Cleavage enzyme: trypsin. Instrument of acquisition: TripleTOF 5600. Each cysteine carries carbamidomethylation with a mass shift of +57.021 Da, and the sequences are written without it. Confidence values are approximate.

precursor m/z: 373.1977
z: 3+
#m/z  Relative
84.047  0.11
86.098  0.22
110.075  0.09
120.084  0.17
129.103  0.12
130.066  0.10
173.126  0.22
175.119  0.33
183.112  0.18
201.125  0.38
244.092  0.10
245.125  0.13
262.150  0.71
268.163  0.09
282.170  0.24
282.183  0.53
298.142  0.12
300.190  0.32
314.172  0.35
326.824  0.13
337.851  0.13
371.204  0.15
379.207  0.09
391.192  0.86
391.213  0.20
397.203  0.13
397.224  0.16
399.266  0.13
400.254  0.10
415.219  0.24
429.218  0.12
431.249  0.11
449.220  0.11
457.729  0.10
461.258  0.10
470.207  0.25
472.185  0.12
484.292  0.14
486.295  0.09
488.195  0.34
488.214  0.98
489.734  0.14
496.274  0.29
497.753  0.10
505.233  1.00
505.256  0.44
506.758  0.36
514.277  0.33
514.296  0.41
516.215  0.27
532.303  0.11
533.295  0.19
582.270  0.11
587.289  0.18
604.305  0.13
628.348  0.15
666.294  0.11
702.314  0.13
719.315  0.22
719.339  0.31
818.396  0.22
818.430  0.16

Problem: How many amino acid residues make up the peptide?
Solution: The peptide has 10 residues.

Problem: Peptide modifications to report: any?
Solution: No.

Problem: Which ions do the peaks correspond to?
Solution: 173.126 (a2), 175.119 (y1), 183.112 (b2-H2O), 201.125 (b2), 244.092 (NE internal), 245.125 (y2-NH3), 262.150 (y2), 282.183 (b3-H2O), 300.190 (b3), 314.172 (VVD internal), 391.192 (y3), 399.266 (b4), 415.219 (TVVD internal), 486.295 (a5), 488.214 (y4-NH3), 496.274 (b5-H2O), 505.233 (y4), 514.296 (b5), 587.289 (y5-NH3), 604.305 (y5), 702.314 (y6-NH3), 719.339 (y6), 818.396 (y7)

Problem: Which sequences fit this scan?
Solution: VTVVDVNESR, confident, 99%

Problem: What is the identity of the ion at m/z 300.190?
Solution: The peak at m/z 300.190 is assigned to b3, which represents the first 3 residues (VTV), charge 1+.